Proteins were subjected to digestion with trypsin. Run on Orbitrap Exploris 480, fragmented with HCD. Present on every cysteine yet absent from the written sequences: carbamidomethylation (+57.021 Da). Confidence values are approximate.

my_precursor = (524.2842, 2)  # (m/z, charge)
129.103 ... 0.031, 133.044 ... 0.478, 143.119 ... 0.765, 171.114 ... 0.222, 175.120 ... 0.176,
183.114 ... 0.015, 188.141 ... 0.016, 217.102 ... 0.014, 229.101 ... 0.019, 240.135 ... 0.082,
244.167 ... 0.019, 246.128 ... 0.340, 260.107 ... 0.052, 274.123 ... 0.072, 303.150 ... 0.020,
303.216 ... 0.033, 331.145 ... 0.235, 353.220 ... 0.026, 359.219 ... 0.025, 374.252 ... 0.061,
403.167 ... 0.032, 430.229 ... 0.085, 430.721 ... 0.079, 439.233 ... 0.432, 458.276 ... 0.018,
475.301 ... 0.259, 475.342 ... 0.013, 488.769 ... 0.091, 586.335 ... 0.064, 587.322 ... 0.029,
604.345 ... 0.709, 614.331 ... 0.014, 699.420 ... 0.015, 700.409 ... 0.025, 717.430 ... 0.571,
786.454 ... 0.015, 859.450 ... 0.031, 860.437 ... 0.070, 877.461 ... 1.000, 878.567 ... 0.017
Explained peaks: {"175.120": "y1 +R", "303.216": "y2 +K", "374.252": "y3 +A", "475.301": "y4 +T", "604.345": "y5 +E", "717.430": "y6 +I", "359.219": "y6(2+)", "877.461": "y7 +C", "439.233": "y7(2+)", "488.769": "y8(2+) +V", "171.114": "b2 +AV", "331.145": "b3 +C", "458.276": "y4-17", "586.335": "y5-18", "587.322": "y5-17", "699.420": "y6-18", "700.409": "y6-17", "859.450": "y7-18", "860.437": "y7-17", "430.229": "y7-18(2+)", "430.721": "y7-17(2+)", "143.119": "a2", "303.150": "a3", "246.128": "internal-CI-28", "260.107": "internal-VC", "274.123": "internal-CI", "403.167": "internal-CIE", "133.044": "C(cam) immonium"}
Peptide: AVCIETAKR
Certainty: near certain
Precursor mass error: -0.4 ppm
Backbone bonds with an ion: 8 of 8
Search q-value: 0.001
Neutral mass: 1046.554 Da
Order taken from the database: none